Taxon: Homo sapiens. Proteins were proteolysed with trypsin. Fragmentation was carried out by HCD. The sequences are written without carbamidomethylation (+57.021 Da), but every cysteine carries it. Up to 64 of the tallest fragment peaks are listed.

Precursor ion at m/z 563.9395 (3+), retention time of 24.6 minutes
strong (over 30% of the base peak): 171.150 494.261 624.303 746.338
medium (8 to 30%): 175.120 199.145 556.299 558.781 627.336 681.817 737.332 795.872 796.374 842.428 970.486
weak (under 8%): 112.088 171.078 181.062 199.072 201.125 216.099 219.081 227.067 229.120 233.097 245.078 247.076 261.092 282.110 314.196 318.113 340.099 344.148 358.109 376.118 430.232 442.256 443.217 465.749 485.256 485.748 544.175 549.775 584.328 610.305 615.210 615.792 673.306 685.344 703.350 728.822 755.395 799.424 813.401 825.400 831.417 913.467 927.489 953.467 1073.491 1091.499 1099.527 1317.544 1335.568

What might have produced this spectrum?
1) VVEDMEGASQANQRR [firm, 99%]

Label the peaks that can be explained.
  175.120 y1
  430.232 y7^2+
  465.749 y8^2+
  494.261 y9^2+
  558.781 y10^2+
  624.303 y11^2+
  681.817 y12^2+
  746.338 y13^2+
  795.872 y14^2+
  199.145 b2
  443.217 b4
  314.196 y2-17
  442.256 y3-17
  556.299 y4-17
  627.336 y5-17
  755.395 y6-17
  842.428 y7-17
  913.467 y8-17
  970.486 y9-17
  485.256 y9-18^2+
  485.748 y9-17^2+
  1099.527 y10-17
  549.775 y10-18^2+
  615.792 y11-17^2+
  673.306 y12-17^2+
  737.332 y13-18^2+
  171.150 a2
  201.125 internal VE-28
  216.099 internal SQ
  219.081 internal DM-28
  227.067 internal ED-18
  229.120 internal VE
  233.097 internal ME-28
  245.078 internal ED
  247.076 internal DM
  261.092 internal ME
  318.113 internal MEG
  344.148 internal VED
  358.109 internal EDM-18
  376.118 internal EDM
  112.088 Imm-R-17
  796.374 y14^2+ isotope

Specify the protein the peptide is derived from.
WD and tetratricopeptide repeats protein 1 (WDTC1, Q8N5D0), residues 620 to 634.

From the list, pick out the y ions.
y1, y7, y8, y9, y10, y11, y12, y13 and y14.

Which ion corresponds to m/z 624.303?
The ion observed at m/z 624.303 is y11^2+. It represents the last 11 residues (MEGASQANQRR), charge 2+.